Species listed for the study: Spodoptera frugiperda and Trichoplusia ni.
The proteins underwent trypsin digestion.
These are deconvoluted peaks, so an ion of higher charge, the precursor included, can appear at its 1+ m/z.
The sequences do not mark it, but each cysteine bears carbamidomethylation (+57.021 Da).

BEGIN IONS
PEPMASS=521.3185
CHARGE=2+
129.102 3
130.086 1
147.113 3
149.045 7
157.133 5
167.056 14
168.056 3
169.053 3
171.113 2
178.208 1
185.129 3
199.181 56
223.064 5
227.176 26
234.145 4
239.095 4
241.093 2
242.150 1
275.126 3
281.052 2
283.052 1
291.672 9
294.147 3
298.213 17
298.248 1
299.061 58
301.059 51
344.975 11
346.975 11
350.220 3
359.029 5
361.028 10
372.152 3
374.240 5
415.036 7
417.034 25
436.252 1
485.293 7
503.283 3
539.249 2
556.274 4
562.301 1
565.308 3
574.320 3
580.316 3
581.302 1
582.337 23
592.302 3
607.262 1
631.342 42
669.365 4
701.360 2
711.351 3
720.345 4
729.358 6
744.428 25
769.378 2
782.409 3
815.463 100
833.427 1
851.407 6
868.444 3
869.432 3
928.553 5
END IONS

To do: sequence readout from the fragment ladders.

For precursor m/z 521.3185 and charge 2+: neutral mass 1040.622 Da.

y ladder as read from the C-terminus, with water plus a proton (19.018) as the base:
y1 147.113: +128.095 = K
y3 374.240: +227.127 = a gap (could be A + R, or L/I + N, or Q + V, in either order)
y4 503.283: +129.043 = E
y5 574.320: +71.037 = A
y6 631.342: +57.022 = G
y7 744.428: +113.086 = L/I
y8 815.463: +71.035 = A
y9 928.553: +113.090 = L/I
What is left from the last y ion to MH+: 113.08 = L/I

b series read N-terminus first; origin at a proton (1.007):
b2 227.176: +226.169 = tentatively L/I + L/I
b3 298.213: +71.037 = A

Putting the steps together: LLALGAE<227.127>K. This is not a full sequence. Any L could be I.

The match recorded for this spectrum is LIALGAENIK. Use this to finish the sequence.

The gap of 227.127 is NI, calculated 227.127.
Peptide mass: 1040.623 Da (calculated).

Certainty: secure, 99%
Peak labels: y8 (815.463) | a2 (199.181) | y6 (631.342) | b2 (227.176) | y7 (744.428) | b3 (298.213) | y9 (928.553) | int(IA-CO) (157.133) | y3 (374.240) | y1 (147.113) | y5 (574.320) | int(IA) (185.129) | y1-H2O (129.102) | int(GAEN) (372.152) | y4 (503.283) | int(LG) (171.113) | y1-NH3 (130.086) | int(ALG) (242.150)